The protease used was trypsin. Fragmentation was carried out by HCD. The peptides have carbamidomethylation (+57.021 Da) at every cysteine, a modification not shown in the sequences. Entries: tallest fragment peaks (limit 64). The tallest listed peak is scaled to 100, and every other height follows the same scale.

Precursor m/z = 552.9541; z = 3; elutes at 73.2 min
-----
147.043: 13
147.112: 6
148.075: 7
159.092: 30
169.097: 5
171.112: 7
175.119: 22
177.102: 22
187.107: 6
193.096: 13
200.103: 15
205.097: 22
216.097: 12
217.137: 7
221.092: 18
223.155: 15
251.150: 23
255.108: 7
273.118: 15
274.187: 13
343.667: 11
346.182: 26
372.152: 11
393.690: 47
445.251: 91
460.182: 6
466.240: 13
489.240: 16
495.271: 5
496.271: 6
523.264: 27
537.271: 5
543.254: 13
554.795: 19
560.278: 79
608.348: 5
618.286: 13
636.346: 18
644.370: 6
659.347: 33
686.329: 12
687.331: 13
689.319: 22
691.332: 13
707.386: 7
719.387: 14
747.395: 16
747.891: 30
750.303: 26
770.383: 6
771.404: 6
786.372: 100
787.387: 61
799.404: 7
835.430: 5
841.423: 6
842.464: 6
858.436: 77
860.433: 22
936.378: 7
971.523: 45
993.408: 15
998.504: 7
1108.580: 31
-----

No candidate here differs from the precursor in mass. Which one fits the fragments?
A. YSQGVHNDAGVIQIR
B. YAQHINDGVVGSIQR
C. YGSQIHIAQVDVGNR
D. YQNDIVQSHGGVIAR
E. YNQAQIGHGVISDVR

Result: C, YGSQIHIAQVDVGNR. Looking at matched b and y ions, we get 2 for A, 2 for B, 15 for C, 3 for D and 3 for E.

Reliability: 0.99
Assignments: 175.119 [y_1], 193.096 [a_2], 200.103 [int AQ], 216.097 [int SQ], 221.092 [b_2], 223.155 [int IH-CO], 251.150 [int IH], 255.108 [int GSQ-H2O], 273.118 [int GSQ], 343.667 [b_6^2+], 346.182 [y_3], 445.251 [y_4], 466.240 [int SQIH], 543.254 [y_5-NH3], 554.795 [y_10^2+], 560.278 [y_5], 659.347 [y_6], 686.329 [b_6], 747.395 [y_14^2+], 770.383 [y_7-NH3], 799.404 [b_7], 841.423 [y_8-NH3], 858.436 [y_8], 971.523 [y_9], 998.504 [b_9], 1108.580 [y_10]